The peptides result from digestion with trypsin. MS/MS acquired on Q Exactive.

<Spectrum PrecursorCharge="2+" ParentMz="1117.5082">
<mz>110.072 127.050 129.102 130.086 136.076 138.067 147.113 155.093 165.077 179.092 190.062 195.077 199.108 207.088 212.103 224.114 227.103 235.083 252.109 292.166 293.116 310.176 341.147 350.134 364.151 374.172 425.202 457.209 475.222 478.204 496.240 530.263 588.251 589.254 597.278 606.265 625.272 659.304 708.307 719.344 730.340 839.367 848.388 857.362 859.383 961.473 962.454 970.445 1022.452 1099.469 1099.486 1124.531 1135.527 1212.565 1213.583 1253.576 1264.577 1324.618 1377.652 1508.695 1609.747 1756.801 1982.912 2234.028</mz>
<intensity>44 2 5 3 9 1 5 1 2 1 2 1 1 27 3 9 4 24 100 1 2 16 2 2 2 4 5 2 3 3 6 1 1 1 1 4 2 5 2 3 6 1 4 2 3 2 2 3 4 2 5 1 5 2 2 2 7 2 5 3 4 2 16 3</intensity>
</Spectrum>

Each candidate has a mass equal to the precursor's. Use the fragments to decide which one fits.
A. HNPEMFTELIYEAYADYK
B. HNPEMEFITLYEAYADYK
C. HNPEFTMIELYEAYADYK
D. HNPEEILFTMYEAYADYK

Candidate C, HNPEFTMIELYEAYADYK. Matched b and y fragment ions: 17 for A, 15 for B, 22 for C and 13 for D.

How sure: 0.99
What each peak is: 110.072: Imm-H, 129.102: y1-H2O, 130.086: y1-NH3, 136.076: Imm-Y, 147.113: y1, 199.108: int. PE-CO, 212.103: int. NP, 224.114: a2, 227.103: int. PE, 235.083: b2-NH3, 252.109: b2, 292.166: y2-H2O, 293.116: int. YE, 310.176: y2, 341.147: int. NPE, 350.134: int. YAD, 364.151: int. YEA, 374.172: int. PEF, 425.202: y3, 475.222: int. PEFT, 478.204: b4, 496.240: y4, 597.278: a5, 625.272: b5, 659.304: y5, 708.307: b6-H2O, 719.344: int. PEFTMI, 730.340: y6, 857.362: b7, 859.383: y7, 970.445: b8, 1022.452: y8, 1099.486: b9, 1135.527: y9, 1212.565: b10, 1264.577: y10, 1377.652: y11, 1508.695: y12, 1609.747: y13, 1756.801: y14, 1982.912: y16